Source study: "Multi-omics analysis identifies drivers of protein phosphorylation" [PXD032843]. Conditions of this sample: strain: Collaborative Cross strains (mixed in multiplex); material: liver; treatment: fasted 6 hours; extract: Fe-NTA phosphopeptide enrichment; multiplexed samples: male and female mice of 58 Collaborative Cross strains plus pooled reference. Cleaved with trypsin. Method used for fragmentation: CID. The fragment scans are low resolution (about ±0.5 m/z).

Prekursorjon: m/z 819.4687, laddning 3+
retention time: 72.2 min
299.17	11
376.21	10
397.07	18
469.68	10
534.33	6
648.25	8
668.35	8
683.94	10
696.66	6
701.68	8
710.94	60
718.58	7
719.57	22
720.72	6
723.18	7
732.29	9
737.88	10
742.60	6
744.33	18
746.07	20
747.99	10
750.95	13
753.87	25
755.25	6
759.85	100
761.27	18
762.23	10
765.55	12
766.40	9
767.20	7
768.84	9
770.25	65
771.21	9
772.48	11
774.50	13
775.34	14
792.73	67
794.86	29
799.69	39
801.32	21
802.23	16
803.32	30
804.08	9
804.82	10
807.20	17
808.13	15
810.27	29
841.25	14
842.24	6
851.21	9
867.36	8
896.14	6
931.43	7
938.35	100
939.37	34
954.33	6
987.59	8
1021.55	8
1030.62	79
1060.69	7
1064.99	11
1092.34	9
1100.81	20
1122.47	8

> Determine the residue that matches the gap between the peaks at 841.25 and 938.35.
It works out to 97.10, which fits proline (P) (residue mass 97.05).

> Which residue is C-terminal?
K, lysine.

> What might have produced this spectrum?
(+229.16)-S(+79.97)PTGAQPAAAK(+229.16)PPPLSAK(+229.16)
Reliability: highly likely
Alternative assignments: none found

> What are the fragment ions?
* 938.35 = y7
* 759.85 = b11 2+
* 1030.62 = y17 2+
* 710.94 = b11-H3PO4 2+
* 939.37 = y7 isotope
* 803.32 = y12 2+
* 719.57 = y10 2+
* 744.33 = y5
* 397.07 = b1
* 841.25 = y6
* 750.95 = b11-H2O 2+
* 376.21 = y1
* 469.68 = y7 2+
* 683.94 = y9 2+
* 851.21 = b6
* 648.25 = y8 2+
* 867.36 = y13 2+
* 1021.55 = y17-H2O 2+
* 723.18 = b5
* 842.24 = y6 isotope
* 534.33 = y3

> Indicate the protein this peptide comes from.
Interferon regulatory factor 2-binding protein 2 (Irf2bp2, E9Q1P8), residues 71 to 88.

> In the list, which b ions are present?
b1, b5, b6 and b11.

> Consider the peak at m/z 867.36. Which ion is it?
m/z 867.36 represents y13 2+, namely the last 13 residues (QPAAAKPPPLSAK), charge 2+.

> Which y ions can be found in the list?
y1, y3, y5, y6, y7, y8, y9, y10, y12, y13 and y17.